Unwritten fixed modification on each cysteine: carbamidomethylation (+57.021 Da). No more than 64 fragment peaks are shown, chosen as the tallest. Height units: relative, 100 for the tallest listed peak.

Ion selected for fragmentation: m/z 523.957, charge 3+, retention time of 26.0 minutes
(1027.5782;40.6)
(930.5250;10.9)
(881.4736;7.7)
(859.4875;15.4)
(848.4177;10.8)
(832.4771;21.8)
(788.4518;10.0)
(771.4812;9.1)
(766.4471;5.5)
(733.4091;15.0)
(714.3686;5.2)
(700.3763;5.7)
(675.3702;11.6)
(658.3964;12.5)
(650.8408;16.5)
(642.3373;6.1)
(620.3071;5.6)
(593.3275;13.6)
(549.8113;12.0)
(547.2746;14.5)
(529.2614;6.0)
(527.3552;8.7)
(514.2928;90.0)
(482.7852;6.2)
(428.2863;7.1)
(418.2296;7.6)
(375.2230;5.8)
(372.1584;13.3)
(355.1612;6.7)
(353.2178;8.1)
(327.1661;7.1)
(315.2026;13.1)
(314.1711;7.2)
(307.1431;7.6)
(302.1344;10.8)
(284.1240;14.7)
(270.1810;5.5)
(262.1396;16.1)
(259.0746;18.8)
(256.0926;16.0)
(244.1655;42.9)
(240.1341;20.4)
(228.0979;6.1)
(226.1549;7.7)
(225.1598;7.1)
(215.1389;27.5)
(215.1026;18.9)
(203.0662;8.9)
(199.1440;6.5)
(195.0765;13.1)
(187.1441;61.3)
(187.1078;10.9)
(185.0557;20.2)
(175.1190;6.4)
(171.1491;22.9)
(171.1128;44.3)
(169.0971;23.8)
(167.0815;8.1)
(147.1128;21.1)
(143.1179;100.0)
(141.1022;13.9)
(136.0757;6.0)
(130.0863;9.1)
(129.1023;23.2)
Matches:
1. GLVDSAPAALKEGVDK, 0.99
Modifications: none | Elemental formula: C68H116N18O24 | Calculated monoisotopic mass: 1568.8410 Da | Bonds covered: 13 of 15 | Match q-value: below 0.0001 | Protein match: Large ribosomal subunit protein bL12 (rplL, B6ENR4) | Residues: 86-101 | Protein's organism: Aliivibrio salmonicida | Measured neutral mass: 1568.849 Da
What each peak is:
129.1023 → y(1)-H2O
130.0863 → y(1)-NH3
141.1022 → int AP-CO
143.1179 → a(2)
147.1128 → y(1)
169.0971 → int AP
171.1128 → b(2)
185.0557 → int DS-H2O
187.1078 → int VD-CO
203.0662 → int DS
215.1026 → int VD
240.1341 → int APA
262.1396 → y(2)
270.1810 → b(3)
284.1240 → int VDS-H2O
302.1344 → int VDS
327.1661 → int SAPA
353.2178 → int PAAL
418.2296 → y(4)
514.2928 → y(10)++
529.2614 → y(5)-H2O
547.2746 → y(5)
549.8113 → y(11)++
593.3275 → y(12)++
650.8408 → y(13)++
675.3702 → y(6)
700.3763 → y(14)++
788.4518 → y(7)
859.4875 → y(8)
930.5250 → y(9)
1027.5782 → y(10)

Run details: Taxon: Aliivibrio salmonicida LFI1238. Sample details: strain: LFI1238; medium: minimal medium with 1% beta-chitin as sole carbon source; time: mid-exponential phase. Proteins were subjected to digestion with trypsin. Spectra from Q Exactive, fragmentation method HCD.